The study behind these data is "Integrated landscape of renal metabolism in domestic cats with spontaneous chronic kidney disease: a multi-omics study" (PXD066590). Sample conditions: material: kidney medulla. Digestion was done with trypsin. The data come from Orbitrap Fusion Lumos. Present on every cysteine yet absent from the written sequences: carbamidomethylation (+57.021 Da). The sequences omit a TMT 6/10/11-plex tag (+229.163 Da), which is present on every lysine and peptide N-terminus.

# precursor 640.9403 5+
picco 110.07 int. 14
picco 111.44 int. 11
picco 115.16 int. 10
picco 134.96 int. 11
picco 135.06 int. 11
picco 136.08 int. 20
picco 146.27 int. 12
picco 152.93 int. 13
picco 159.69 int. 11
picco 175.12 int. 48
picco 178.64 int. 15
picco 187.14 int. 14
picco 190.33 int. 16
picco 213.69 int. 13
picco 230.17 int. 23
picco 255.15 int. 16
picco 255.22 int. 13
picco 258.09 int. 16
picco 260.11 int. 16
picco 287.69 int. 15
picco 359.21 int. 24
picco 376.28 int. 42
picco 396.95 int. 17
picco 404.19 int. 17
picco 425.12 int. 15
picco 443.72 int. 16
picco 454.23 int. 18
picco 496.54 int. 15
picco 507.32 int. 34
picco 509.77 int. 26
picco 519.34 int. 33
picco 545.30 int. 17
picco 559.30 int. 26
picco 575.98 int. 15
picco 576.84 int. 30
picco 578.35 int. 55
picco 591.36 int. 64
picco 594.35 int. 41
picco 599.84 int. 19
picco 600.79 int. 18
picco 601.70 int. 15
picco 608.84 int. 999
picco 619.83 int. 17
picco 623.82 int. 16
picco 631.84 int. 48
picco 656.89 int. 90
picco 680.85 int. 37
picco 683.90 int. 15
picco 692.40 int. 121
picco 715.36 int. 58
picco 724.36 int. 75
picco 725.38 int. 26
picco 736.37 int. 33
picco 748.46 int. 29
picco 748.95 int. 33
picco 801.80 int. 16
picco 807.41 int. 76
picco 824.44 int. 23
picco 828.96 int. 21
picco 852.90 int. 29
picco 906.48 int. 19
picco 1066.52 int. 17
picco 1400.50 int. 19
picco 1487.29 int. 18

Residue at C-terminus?
Arginine (R).

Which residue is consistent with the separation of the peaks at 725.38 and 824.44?
Between the peaks lies a gap of 99.06, matching valine (V), for which the residue mass is 99.07.

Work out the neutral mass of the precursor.
3199.665 Da, which is the difference m/z − 1.00728 multiplied by 5.

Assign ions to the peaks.
175.12: y_1 +R; 519.34: y_7^2; 591.36: y_9^2 +GS; 656.89: y_10^2 +M; 692.40: y_11^2 +A; 748.95: y_12^2 +I; 828.96: y_13^2 +C; 725.38: b_4; 824.44: b_5 +V; 509.77: b_7^2 +HG; 559.30: b_8^2 +V; 623.82: b_9^2 +E; 680.85: b_10^2 +N; 454.23: b_10^3; 724.36: b_11^2 +S; 852.90: b_13^2 +PC; 255.15: y_2-17; 683.90: y_11-17^2; 715.36: b_11-18^2; 260.11: AMG internal; 110.07: imm H; 230.17: cleaved tag

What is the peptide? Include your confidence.
TEHQVHGVENSPCIAMGSPLKPTPR - near certain, 99%